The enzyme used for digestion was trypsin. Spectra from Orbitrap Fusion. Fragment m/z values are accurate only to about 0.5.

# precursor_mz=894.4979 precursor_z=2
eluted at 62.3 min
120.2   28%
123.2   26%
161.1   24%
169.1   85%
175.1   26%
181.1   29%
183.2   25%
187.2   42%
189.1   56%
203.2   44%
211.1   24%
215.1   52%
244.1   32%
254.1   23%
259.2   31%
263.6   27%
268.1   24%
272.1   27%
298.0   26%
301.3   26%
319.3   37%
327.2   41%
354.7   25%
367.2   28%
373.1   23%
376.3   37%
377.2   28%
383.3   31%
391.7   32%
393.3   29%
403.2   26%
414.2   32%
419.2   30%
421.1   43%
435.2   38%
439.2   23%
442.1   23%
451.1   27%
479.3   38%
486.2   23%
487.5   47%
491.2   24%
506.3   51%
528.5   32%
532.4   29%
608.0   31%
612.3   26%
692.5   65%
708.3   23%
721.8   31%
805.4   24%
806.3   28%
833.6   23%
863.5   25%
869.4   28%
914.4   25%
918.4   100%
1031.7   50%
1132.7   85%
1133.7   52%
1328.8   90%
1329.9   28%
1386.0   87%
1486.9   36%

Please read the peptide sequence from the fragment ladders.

Charge 2+ and m/z 894.4979 put the neutral mass of the precursor at 1786.981 Da.

y ladder as read from the C-terminus, with water plus a proton (19.018) as the base:
y1 175.1: +156.1 = R
y2 272.1: +97.0 = P
y3 419.2: +147.1 = F
y4 506.3: +87.1 = S
y5 692.5: +186.2 = W
y6 805.4: +112.9 = L/I
y7 918.4: +113.0 = L/I
y8 1031.7: +113.3 = L/I
y9 1132.7: +101.0 = T
y11 1328.8: +196.1 = a gap, perhaps P + V
y12 1386.0: +57.2 = G
y13 1486.9: +100.9 = T
Delta mass, final y ion to intact peptide (MH+): 301.1 = a gap, perhaps D + W

The b ions, taken from the N-terminus, build up from a proton (1.007):
b2 189.1: +188.1 = a gap, perhaps G + M, or S + T
b4 403.2: +214.1 = a gap, perhaps D + V, or L/I + T

From b 189.1, y 1486.9 and the neutral mass: 113.0 = L/I

Sequence with mass gaps: [gap 188.1]LTG[gap 196.1]TLLLWSFPR. Each L may be isoleucine.

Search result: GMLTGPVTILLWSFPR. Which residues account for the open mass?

GM accounts for the 188.1 gap (calc. 188.062).
PV accounts for the 196.1 gap (calc. 196.121).
Total: 1786.980 Da calculated, 1786.981 Da from the precursor.

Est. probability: 99%
Assignments:
120.2	Imm-F
161.1	a2+
175.1	y1+
189.1	b2+
254.1	y2-H2O+
272.1	y2+
403.2	b4+
419.2	y3+
506.3	y4+
692.5	y5+
805.4	y6+
918.4	y7+
1031.7	y8+
1132.7	y9+
1133.7	y9+ M+1
1328.8	y11+
1329.9	y11+ M+1
1386.0	y12+
1486.9	y13+